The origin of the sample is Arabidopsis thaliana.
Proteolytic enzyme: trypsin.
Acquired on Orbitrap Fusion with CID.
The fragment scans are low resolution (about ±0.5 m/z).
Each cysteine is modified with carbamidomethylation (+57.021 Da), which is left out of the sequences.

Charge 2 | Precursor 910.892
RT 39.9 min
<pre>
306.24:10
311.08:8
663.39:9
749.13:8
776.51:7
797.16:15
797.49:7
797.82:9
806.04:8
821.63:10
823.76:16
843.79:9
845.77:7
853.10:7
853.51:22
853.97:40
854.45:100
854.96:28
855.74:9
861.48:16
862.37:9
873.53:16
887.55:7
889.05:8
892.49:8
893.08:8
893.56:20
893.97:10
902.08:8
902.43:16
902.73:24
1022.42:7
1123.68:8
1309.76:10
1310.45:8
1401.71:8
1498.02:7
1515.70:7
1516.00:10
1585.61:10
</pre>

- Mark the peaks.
  y(5) 663.39 | y(6) 776.51 | y(8) 1022.42 | y(9) 1123.68 | y(11) 1309.76 | y(15)^2 861.48 | b(14) 1516.00 | y(2) or b(3)-H2O 306.24 | parent-H2O^2 902.08

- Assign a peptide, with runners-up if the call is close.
  1) VHSGMGETDMLQNDMR (very high, 99%)

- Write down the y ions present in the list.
  y5, y6, y8, y9, y11 and y15.

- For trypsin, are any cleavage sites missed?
  Missed sites: 0.